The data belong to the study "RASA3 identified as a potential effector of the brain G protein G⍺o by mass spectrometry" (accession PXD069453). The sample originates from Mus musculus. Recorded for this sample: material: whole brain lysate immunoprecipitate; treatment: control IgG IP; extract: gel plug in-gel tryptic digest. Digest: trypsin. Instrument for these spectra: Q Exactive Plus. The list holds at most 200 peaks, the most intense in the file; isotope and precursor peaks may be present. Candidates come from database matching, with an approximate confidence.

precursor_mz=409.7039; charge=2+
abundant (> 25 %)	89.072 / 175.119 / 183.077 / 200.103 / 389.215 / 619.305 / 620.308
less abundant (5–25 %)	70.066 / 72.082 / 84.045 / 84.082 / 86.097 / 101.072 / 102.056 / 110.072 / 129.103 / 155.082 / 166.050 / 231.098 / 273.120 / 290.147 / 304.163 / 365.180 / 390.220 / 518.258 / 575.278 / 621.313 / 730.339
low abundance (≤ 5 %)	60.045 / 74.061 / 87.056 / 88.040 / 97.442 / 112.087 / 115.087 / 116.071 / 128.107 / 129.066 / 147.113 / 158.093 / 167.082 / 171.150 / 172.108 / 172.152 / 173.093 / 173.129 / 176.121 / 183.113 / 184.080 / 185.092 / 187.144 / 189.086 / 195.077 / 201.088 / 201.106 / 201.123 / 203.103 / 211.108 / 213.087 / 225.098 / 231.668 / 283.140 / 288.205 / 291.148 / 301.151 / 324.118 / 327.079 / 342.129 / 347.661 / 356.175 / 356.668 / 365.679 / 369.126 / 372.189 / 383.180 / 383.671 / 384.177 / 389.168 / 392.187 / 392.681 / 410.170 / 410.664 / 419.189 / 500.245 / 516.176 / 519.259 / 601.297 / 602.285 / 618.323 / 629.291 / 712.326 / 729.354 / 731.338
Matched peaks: y(1) +R = 175.119; y(2) +D = 290.147; y(3) +V = 389.215; y(4) +E = 518.258; y(5) +T = 619.305; b(2) +AQ = 200.103; b(3) +T = 301.151; y(1)-NH3 = 158.093; y(2)-NH3 = 273.120; y(3)-NH3 = 372.189; y(4)-H2O = 500.245; y(5)-H2O = 601.297; y(6)-H2O = 729.354; y(6)-NH3 = 730.339; y(6)-H2O++ = 365.180; b(2)-NH3 = 183.077; b(3)-H2O = 283.140; a(2) = 172.108; internal TE-CO = 203.103; internal TE-H2O = 213.087; internal TE = 231.098; imm(V) = 72.082; imm(T) = 74.061; imm(E-H2O) = 84.045; imm(D) = 88.040; imm(Q) = 101.072; imm(E) = 102.056; imm(R-NH3) = 112.087; y(1) M+1 = 176.121; b(2)-NH3 M+1 = 184.080; b(2) M+1 = 201.106; y(2) M+1 = 291.148; y(6)-H2O++ M+1 = 365.679; y(3) M+1 = 390.220; y(4) M+1 = 519.259; y(5) M+1 = 620.308; y(5) M+2 = 621.313; y(6)-NH3 M+1 = 731.338
Rank 1: AQTEVDR (almost certain)
Explained intensity: 68%; Cleavages seen: 5 of 6; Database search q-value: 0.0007; Protein match: ELKS/Rab6-interacting/CAST family member 1 (Erc1, Q99MI1); Measured neutral mass: 817.393 Da; Stretches of unproven order: A1-Q2